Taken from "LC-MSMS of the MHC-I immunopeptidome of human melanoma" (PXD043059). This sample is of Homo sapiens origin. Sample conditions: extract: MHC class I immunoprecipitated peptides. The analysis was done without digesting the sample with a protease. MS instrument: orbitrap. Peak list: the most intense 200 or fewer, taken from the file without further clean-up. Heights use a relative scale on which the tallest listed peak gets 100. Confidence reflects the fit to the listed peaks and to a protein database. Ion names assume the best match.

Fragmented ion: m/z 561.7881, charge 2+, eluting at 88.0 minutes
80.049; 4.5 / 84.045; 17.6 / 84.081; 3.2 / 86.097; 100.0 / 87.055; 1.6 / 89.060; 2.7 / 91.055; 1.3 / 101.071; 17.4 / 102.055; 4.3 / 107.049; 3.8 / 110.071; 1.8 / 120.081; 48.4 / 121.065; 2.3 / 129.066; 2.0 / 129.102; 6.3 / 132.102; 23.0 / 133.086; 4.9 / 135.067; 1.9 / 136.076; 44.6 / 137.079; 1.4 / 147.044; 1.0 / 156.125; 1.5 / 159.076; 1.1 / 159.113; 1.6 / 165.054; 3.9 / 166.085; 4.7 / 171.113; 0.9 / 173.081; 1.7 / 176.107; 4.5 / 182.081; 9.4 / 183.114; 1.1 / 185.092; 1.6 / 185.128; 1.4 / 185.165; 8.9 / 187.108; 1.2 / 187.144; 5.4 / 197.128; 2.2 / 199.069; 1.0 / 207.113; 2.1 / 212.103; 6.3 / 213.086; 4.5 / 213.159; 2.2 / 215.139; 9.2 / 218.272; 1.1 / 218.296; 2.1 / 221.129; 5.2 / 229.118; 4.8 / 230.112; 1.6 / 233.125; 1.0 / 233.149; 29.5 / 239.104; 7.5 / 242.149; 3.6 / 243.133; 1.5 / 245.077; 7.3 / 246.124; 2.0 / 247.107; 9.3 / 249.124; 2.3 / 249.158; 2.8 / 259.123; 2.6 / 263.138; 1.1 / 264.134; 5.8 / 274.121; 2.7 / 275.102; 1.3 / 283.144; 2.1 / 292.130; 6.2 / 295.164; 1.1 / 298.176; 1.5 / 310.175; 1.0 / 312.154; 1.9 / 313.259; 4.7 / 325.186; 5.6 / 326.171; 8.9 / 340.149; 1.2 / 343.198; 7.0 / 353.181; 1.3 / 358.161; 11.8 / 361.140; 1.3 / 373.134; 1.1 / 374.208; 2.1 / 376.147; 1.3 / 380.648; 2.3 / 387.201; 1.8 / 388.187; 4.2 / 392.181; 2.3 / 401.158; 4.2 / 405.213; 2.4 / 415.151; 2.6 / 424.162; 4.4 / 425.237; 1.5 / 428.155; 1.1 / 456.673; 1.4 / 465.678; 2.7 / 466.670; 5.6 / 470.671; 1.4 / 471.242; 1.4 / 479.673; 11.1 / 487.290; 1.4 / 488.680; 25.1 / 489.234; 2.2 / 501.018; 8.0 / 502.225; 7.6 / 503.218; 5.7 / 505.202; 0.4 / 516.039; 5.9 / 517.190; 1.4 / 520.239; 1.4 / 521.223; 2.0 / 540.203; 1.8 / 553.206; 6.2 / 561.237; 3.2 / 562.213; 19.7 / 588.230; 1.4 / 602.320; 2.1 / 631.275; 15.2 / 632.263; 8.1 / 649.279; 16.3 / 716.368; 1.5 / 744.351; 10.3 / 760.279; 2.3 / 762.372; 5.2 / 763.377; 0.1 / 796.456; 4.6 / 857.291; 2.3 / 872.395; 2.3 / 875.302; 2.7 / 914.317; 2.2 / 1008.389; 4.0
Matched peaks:
ion	m/z
imm(E-H2O)	84.045
imm(L/I)	86.097
a1	101.071
imm(E)	102.055
y1	132.102
imm(Y)	136.076
imm(Y)+i	137.079
internal QT-H2O	212.103
y2-H2O	215.139
internal LD	229.118
internal QT	230.112
y2	233.149
internal IQ	242.149
internal EI	243.133
internal DE	245.077
a2	264.134
b2-H2O	274.121
b2-NH3	275.102
b2	292.130
internal LDE-H2O	340.149
y3-H2O	343.198
internal LDE	358.161
b3-H2O	387.201
b3-NH3	388.187
internal YLD	392.181
b3	405.213
internal LDEI	471.242
b4-H2O	502.225
b4-NH3	503.218
b4	520.239
internal YLDE	521.223
b5-H2O	631.275
b5-NH3	632.263
b5	649.279
b6-H2O	744.351
b6	762.372
b6+i	763.377
Top hit: QYLDEIQTL
Match confidence: 99%
PTMs: none; Theoretical neutral mass: 1121.5605 Da; Precursor mass error: +1.1 ppm; Explained intensity: 52%; Backbone bonds with an ion: 7 of 8; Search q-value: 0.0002; Protein: Centrosomal protein of 290 kDa (CEP290, O15078); Organism: Homo sapiens; Neutral mass: 1121.562 Da; Residues the ladder does not order: Q1-Y2